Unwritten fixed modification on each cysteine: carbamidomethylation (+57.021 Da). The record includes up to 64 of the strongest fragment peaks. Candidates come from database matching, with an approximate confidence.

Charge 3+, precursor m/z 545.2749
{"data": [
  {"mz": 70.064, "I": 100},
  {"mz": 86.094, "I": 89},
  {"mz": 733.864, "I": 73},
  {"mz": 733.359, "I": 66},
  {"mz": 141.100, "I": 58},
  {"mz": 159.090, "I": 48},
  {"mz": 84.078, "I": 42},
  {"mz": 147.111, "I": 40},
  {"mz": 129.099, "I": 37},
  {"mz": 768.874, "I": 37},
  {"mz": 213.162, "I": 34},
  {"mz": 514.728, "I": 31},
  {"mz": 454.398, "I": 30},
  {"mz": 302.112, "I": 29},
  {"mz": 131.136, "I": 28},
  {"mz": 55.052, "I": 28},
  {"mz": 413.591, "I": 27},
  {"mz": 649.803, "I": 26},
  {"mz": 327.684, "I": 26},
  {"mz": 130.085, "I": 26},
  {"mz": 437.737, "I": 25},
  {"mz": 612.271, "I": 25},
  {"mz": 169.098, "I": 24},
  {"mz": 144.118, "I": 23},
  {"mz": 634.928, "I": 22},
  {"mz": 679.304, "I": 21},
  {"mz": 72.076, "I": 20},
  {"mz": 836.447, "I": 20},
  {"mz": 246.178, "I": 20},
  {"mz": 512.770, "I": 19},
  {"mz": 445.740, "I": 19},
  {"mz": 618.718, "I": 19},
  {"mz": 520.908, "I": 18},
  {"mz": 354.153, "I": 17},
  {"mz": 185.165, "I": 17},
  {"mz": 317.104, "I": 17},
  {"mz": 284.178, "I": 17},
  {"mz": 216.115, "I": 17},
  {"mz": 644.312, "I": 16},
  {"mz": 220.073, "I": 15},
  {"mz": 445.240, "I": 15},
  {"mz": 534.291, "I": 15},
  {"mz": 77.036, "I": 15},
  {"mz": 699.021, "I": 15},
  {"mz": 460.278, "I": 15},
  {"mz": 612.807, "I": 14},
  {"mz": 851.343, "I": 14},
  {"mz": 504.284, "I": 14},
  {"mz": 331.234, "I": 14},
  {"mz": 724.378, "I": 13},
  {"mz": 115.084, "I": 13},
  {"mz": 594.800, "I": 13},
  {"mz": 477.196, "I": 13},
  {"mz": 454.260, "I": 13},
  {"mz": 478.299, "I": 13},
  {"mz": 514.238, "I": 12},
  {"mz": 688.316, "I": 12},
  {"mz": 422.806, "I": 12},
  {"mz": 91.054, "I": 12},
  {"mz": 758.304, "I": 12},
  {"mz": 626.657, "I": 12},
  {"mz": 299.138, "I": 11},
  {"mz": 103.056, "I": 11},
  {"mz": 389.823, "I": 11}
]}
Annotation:
70.064,immonium P
86.094,immonium L/I
733.864,y_12++ M+1
733.359,y_12++
141.100,a_2
159.090,immonium W
147.111,y_1
768.874,y_13++
130.085,y_1-NH3
612.271,b_6
169.098,b_2
679.304,b_12-NH3++
836.447,y_7
331.234,y_3
478.299,y_4
Putative peptide: PAGWAEWDKDFALK (high, 99%)
Modifications: none | Calculated monoisotopic mass: 1632.7936 Da | Matched intensity: 41% | Protein: Pectinesterase (L484_012896, W9S4J9) | Residues: 479-492 | Peptide ends: one end was not made by the enzyme

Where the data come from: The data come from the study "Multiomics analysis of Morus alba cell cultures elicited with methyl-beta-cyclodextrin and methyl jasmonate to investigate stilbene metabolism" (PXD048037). The analysed material came from Morus alba. Conditions of this sample: material: suspension culture cells; extract: total protein, phenol extraction, tryptic digest; time: 24 h. The proteins underwent trypsin digestion. Recorded with CID fragmentation (instrument: 6550 iFunnel Q-TOF LC/MS).